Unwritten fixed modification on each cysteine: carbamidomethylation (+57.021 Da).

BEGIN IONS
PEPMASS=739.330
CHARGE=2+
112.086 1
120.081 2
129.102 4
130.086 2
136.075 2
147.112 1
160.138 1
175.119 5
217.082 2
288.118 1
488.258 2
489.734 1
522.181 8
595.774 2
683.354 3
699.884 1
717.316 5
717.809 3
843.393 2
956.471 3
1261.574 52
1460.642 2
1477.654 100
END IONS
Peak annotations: 175.119: y1 +R, 488.258: y4 +NQA, 843.393: y7 +PEE, 956.471: y8 +L, 595.774: y10^2 +PD[+21.9819], 1261.574: y11 +A, 217.082: b2 +TD, 288.118: b3 +A, 522.181: b5 +PD[+21.9819], 1477.654: precursor, 112.086: imm R-NH3
Rank 1: TDAPDLPEENQAR with a sodium ion in place of a proton (+21.982 Da) (unlocalised) (0.90)
Taxon: Homo sapiens

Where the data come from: The sample was obtained from Homo sapiens. Sample details: material: cerebrospinal fluid. Peptides were produced with trypsin as the protease. Spectra from Q Exactive. Peaks come from MaxQuant's processed lists, in which most multiply charged fragments are given as 1+.